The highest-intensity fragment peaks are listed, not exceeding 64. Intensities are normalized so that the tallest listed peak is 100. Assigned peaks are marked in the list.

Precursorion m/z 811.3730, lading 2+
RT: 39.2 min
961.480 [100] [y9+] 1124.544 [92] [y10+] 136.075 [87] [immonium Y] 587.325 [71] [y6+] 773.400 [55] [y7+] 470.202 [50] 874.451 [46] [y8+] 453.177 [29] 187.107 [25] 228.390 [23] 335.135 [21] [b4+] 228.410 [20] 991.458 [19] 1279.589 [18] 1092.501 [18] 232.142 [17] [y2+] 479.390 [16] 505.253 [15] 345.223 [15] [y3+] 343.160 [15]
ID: YGGGYYSTWGGQLGR
Est. probability: 99%
Backbone bonds with an ion: 8 of 14
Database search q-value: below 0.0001
Source protein: Conserved hypothetical membrane protein (CCNA_02451, A0A0H3CAP1)
Taxon: Caulobacter vibrioides
Residues whose order the peaks leave open: Y1-G4, G10-Q12, G14-R15

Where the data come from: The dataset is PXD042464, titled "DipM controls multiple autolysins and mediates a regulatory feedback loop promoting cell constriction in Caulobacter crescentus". The origin of the sample is Caulobacter vibrioides. Experimental condition: strain: NA1000 derivative; material: cells; extract: anti-FLAG co-immunoprecipitation after formaldehyde crosslinking. Proteins were subjected to digestion with trypsin. Fragment spectra were generated by HCD and measured on Q Exactive Plus.